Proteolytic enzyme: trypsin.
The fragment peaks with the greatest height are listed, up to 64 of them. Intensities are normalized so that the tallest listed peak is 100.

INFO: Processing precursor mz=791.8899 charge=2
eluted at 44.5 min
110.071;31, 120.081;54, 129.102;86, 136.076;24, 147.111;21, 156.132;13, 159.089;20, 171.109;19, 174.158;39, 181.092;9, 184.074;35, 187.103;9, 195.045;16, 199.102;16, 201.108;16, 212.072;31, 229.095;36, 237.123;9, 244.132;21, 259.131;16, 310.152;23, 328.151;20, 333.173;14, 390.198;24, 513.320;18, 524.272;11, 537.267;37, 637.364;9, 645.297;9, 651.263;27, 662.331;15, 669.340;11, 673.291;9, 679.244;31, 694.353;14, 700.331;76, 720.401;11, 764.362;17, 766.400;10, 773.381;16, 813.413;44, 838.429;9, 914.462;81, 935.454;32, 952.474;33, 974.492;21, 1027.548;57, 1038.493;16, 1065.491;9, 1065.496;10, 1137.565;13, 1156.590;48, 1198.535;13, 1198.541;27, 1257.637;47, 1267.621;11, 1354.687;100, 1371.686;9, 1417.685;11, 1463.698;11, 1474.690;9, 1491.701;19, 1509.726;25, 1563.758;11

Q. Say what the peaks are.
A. y1+ = 147.111; y4+ = 390.198; y5+ = 537.267; y6+ = 700.331; y7+ = 813.413; y8+ = 914.462; y9+ = 1027.548; y10+ = 1156.590; y11+ = 1257.637; y12+ = 1354.687; b2+ = 229.095; y1-H2O+ = 129.102; y2-NH3+ = 259.131; y12-NH3++ = 669.340; internal PTE = 328.151; imm(F) = 120.081; imm(Y) = 136.076

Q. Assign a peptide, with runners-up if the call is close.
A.
  NNPTELTIYFGGEK [99%]

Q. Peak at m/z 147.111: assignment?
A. The ion observed at m/z 147.111 is y1+. It represents the last residue (K), charge 1+.

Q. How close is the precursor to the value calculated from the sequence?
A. We calculate m/z 791.8910, so the error is -1.4 ppm.

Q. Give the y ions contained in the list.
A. y1, y4, y5, y6, y7, y8, y9, y10, y11 and y12.